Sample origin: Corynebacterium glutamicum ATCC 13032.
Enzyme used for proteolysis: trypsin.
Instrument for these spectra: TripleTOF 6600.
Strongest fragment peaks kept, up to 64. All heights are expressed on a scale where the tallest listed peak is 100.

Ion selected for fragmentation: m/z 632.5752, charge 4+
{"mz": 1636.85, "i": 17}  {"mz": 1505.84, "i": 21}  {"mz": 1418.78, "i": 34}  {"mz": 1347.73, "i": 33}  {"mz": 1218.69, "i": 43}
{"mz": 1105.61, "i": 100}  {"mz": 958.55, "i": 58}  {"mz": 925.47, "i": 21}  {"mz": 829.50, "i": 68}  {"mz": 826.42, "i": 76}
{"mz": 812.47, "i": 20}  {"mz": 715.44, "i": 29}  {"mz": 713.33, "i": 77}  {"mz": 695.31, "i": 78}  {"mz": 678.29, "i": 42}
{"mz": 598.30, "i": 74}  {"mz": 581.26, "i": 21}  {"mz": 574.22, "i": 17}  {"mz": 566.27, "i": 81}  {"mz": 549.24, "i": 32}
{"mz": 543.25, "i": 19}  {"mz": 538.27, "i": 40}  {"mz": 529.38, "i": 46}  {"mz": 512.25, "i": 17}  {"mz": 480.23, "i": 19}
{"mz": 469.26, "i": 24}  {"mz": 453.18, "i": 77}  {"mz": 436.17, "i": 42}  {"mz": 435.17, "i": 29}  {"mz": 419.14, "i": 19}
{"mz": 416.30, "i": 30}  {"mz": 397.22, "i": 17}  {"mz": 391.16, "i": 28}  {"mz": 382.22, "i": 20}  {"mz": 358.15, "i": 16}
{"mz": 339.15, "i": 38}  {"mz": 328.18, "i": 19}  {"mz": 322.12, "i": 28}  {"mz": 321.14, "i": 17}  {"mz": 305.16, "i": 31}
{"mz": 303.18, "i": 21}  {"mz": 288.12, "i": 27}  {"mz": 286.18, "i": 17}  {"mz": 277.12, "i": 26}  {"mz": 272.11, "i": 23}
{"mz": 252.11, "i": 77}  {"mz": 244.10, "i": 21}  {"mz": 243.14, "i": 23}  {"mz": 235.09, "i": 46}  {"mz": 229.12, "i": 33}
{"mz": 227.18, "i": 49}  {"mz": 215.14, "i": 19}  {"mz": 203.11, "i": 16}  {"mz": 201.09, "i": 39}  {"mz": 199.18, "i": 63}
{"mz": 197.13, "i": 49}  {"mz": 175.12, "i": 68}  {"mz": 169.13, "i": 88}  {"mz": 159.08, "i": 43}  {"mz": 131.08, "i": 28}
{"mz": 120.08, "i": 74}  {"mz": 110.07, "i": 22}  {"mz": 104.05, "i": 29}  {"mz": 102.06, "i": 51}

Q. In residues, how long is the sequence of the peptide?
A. 21 amino acid residues.

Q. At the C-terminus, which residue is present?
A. Arginine (R)

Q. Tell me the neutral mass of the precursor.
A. Result 2526.272 Da; calc: (m/z − 1.00728) × 4.

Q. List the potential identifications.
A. NHSNLEPVMSAELFENWLLKR
Confidence: high

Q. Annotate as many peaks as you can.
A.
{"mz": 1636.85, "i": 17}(y13)  {"mz": 1505.84, "i": 21}(n/a)  {"mz": 1418.78, "i": 34}(y11)  {"mz": 1347.73, "i": 33}(y10)  {"mz": 1218.69, "i": 43}(y9)
{"mz": 1105.61, "i": 100}(y8)  {"mz": 958.55, "i": 58}(y7)  {"mz": 925.47, "i": 21}(n/a)  {"mz": 829.50, "i": 68}(y6)  {"mz": 826.42, "i": 76}(n/a)
{"mz": 812.47, "i": 20}(y6-NH3)  {"mz": 715.44, "i": 29}(n/a)  {"mz": 713.33, "i": 77}(n/a)  {"mz": 695.31, "i": 78}(b6)  {"mz": 678.29, "i": 42}(b6-NH3)
{"mz": 598.30, "i": 74}(n/a)  {"mz": 581.26, "i": 21}(n/a)  {"mz": 574.22, "i": 17}(n/a)  {"mz": 566.27, "i": 81}(b5)  {"mz": 549.24, "i": 32}(b5-NH3)
{"mz": 543.25, "i": 19}(internal ENWL)  {"mz": 538.27, "i": 40}(n/a)  {"mz": 529.38, "i": 46}(y4)  {"mz": 512.25, "i": 17}(n/a)  {"mz": 480.23, "i": 19}(n/a)
{"mz": 469.26, "i": 24}(n/a)  {"mz": 453.18, "i": 77}(b4)  {"mz": 436.17, "i": 42}(n/a)  {"mz": 435.17, "i": 29}(b4-H2O)  {"mz": 419.14, "i": 19}(n/a)
{"mz": 416.30, "i": 30}(y3)  {"mz": 397.22, "i": 17}(n/a)  {"mz": 391.16, "i": 28}(internal FEN)  {"mz": 382.22, "i": 20}(n/a)  {"mz": 358.15, "i": 16}(n/a)
{"mz": 339.15, "i": 38}(b3)  {"mz": 328.18, "i": 19}(n/a)  {"mz": 322.12, "i": 28}(b3-NH3)  {"mz": 321.14, "i": 17}(n/a)  {"mz": 305.16, "i": 31}(n/a)
{"mz": 303.18, "i": 21}(n/a)  {"mz": 288.12, "i": 27}(internal SAE)  {"mz": 286.18, "i": 17}(y2-NH3)  {"mz": 277.12, "i": 26}(internal FE)  {"mz": 272.11, "i": 23}(n/a)
{"mz": 252.11, "i": 77}(b2)  {"mz": 244.10, "i": 21}(n/a)  {"mz": 243.14, "i": 23}(n/a)  {"mz": 235.09, "i": 46}(b2-NH3)  {"mz": 229.12, "i": 33}(n/a)
{"mz": 227.18, "i": 49}(internal LL)  {"mz": 215.14, "i": 19}(n/a)  {"mz": 203.11, "i": 16}(n/a)  {"mz": 201.09, "i": 39}(internal AE)  {"mz": 199.18, "i": 63}(internal LL-CO)
{"mz": 197.13, "i": 49}(internal PV)  {"mz": 175.12, "i": 68}(y1)  {"mz": 169.13, "i": 88}(internal PV-CO)  {"mz": 159.08, "i": 43}(n/a)  {"mz": 131.08, "i": 28}(n/a)
{"mz": 120.08, "i": 74}(F immonium)  {"mz": 110.07, "i": 22}(H immonium)  {"mz": 104.05, "i": 29}(M immonium)  {"mz": 102.06, "i": 51}(E immonium)

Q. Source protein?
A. Phosphate acetyltransferase (cgR_2656, A0AB72VE67), residues 125 to 145.